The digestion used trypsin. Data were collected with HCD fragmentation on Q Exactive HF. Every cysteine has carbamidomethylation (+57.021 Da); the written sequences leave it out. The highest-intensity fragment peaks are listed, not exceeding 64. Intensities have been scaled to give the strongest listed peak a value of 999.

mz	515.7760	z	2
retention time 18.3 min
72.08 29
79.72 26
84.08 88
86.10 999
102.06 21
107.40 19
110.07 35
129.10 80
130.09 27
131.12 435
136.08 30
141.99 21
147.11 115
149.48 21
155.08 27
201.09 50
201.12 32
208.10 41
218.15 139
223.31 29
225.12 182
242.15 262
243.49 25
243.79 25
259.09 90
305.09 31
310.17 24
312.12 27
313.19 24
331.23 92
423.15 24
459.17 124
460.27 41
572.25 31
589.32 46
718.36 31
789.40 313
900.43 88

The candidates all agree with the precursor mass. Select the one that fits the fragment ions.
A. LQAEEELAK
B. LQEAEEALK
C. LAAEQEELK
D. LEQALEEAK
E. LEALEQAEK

A fits best. For the b and y ions, the match counts are 9 for A, 6 for B, 1 for C, 3 for D and 1 for E.

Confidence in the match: secure
Assignments: 84.08 K-NH3 immonium; 86.10 L/I immonium; 102.06 E immonium; 129.10 y1-H2O; 130.09 y1-NH3; 147.11 y1; 201.09 int. AE; 201.12 y2-NH3; 218.15 y2; 225.12 b2-NH3; 242.15 b2; 259.09 int. EE; 313.19 b3; 331.23 y3; 459.17 int. AEEE; 460.27 y4; 589.32 y5; 718.36 y6; 789.40 y7; 900.43 y8-NH3